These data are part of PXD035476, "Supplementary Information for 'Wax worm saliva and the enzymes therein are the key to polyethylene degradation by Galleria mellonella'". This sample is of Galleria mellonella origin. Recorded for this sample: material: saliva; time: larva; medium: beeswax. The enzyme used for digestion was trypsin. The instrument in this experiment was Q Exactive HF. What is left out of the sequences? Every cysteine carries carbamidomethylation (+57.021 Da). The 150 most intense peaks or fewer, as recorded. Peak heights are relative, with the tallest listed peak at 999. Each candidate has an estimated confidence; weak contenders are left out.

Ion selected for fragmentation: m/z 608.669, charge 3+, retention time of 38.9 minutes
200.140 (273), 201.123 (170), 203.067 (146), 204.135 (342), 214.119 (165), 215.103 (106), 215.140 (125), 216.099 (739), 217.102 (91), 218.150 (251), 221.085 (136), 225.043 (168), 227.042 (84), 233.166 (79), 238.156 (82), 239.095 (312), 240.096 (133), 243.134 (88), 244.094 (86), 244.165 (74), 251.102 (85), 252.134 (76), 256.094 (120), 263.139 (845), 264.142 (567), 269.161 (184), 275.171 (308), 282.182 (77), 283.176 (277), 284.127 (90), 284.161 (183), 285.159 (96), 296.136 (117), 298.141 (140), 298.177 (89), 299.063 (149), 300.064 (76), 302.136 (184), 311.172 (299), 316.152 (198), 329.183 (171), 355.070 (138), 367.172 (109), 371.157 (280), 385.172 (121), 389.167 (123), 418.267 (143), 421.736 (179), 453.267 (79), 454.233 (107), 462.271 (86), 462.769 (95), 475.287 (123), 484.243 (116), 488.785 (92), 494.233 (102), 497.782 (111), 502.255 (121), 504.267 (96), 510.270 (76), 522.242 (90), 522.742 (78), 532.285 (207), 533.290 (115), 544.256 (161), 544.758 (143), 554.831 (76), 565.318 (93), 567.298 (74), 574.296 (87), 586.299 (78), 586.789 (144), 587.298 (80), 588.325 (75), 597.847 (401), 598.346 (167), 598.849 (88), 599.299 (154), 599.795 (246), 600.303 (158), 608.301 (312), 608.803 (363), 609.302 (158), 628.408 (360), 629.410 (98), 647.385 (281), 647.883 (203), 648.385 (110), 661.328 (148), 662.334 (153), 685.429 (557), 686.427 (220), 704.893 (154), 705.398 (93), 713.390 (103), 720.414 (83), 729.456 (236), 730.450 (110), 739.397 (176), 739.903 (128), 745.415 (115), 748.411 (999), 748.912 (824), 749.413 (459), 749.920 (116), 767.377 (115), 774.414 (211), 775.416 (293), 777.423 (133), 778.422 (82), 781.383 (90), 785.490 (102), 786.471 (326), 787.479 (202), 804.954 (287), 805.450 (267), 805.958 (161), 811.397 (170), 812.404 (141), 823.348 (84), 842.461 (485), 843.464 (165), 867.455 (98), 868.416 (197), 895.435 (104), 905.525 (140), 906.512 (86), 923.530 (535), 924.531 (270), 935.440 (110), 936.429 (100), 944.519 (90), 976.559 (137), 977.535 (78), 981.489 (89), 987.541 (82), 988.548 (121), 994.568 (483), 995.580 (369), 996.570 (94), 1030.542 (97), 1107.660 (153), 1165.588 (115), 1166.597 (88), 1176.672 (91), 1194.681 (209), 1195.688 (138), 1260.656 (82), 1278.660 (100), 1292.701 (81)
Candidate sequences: unassigned
Observed mass: 1822.985 Da